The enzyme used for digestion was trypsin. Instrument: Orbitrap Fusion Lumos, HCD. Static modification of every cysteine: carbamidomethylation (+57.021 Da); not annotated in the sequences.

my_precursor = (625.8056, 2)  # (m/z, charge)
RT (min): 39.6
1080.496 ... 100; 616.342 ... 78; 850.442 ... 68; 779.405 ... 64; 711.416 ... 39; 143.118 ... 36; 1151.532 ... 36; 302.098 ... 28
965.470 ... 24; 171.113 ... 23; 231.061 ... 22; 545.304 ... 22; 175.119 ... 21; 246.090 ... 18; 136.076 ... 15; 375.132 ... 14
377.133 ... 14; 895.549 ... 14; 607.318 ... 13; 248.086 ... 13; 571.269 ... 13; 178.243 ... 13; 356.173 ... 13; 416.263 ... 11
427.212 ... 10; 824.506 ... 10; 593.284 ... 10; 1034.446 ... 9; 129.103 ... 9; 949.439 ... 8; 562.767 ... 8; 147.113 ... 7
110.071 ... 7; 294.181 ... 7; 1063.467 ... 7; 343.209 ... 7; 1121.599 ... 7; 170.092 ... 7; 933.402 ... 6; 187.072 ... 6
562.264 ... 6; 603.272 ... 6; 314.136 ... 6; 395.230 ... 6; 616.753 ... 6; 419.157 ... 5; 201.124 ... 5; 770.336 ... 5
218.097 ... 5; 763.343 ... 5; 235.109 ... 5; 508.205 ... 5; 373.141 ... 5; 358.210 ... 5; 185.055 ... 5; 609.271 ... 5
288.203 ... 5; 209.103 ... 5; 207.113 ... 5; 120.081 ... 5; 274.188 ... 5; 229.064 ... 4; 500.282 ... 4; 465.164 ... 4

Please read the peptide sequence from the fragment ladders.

Neutral precursor mass: 1249.597 Da, from m/z 625.8056 at charge 2+.

y series, reading in from the C-terminus, initial value water plus a proton (19.018):
y1 175.119: +156.101 = R
y2 288.203: +113.084 = L/I
y3 416.263: +128.060 = Q
y4 545.304: +129.041 = E
y5 616.342: +71.038 = A
y6 779.405: +163.063 = Y
y7 850.442: +71.037 = A
y8 965.470: +115.028 = D
y9 1080.496: +115.026 = a mass that would fit D
y10 1151.532: +71.036 = A
Subtract the last y ion from the whole peptide (MH+): 99.07 = V

Combined: VA<gap 115.026>DAYAEQLR. These steps give only the mass of each gap. Read L as L or I.

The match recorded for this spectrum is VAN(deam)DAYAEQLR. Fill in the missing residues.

Gap 115.026 -> N(deam) (115.027)
Peptide mass: 1249.594 Da (calculated).

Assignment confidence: almost certain
Explained peaks: 136.076 is imm Y | 143.118 is a2 | 171.113 is b2 | 175.119 is y1 | 187.072 is internal-AN(deam) | 207.113 is internal-AY-CO | 231.061 is internal-N(deam)D | 235.109 is internal-AY | 288.203 is y2 | 302.098 is internal-AN(deam)D | 416.263 is y3 | 465.164 is internal-N(deam)DAY | 545.304 is y4 | 616.342 is y5 | 779.405 is y6 | 850.442 is y7 | 965.470 is y8 | 1063.467 is y9-NH3 | 1080.496 is y9 | 1151.532 is y10